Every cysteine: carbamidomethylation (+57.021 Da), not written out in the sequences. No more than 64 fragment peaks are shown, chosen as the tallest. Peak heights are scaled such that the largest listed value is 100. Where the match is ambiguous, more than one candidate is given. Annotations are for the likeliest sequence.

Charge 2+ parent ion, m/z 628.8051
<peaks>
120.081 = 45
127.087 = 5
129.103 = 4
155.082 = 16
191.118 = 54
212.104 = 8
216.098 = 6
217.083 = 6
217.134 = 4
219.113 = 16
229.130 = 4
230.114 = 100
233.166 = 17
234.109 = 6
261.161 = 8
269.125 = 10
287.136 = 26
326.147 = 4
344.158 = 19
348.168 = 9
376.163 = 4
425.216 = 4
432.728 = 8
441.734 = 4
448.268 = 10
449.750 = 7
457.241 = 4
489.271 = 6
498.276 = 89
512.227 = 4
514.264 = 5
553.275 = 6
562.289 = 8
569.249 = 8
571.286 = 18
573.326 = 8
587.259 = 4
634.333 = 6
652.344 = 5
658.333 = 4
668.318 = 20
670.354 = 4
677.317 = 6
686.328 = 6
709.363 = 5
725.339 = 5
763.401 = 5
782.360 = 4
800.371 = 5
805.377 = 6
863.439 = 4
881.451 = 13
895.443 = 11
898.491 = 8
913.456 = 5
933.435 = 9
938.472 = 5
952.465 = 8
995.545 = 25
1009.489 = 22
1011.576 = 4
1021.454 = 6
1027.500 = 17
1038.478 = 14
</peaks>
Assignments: {"immonium F": 120.08, "int(GP-CO)": 127.09, "int(GP)": 155.08, "y3-H2O+": 212.10, "y3+": 230.11, "y4-H2O+": 269.13, "y4+": 287.14, "y5+": 344.16, "a5+": 348.17, "b5+": 376.16, "int(PGGVGG)": 425.22, "y6+": 457.24, "b7-H2O+": 512.23, "y7+": 514.26, "b8-H2O+": 569.25, "y8+": 571.29, "b8+": 587.26, "a9+": 658.33, "b9-H2O+": 668.32, "y9+": 670.35, "b9+": 686.33, "b10-H2O+": 725.34, "b11-H2O+": 782.36, "b11+": 800.37, "y12+": 881.45, "b12-H2O+": 895.44, "b12+": 913.46, "y13+": 938.47, "b13-H2O+": 952.47, "b14-H2O+": 1009.49, "b14+": 1027.50}
Ranking:
* GGFGGPGGVGGLGGPGG, probability 99%
Calculated monoisotopic mass: 1255.5945 Da; Precursor mass error: +0.9 ppm; Cleavages seen: 9 of 16; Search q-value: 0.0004; Protein match: Keratin, type II cytoskeletal 2 epidermal (KRT2, P35908); Protein's organism: Homo sapiens; Neutral mass: 1255.596 Da

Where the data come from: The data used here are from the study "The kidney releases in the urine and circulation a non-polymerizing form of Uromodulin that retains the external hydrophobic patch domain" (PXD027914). Organism: Homo sapiens. Recorded for this sample: method: Orbitrap Fusion Lumos, chymotrypsin digest, EThcD. Peptides were produced with chymotrypsin as the protease. Frag. method: HCD.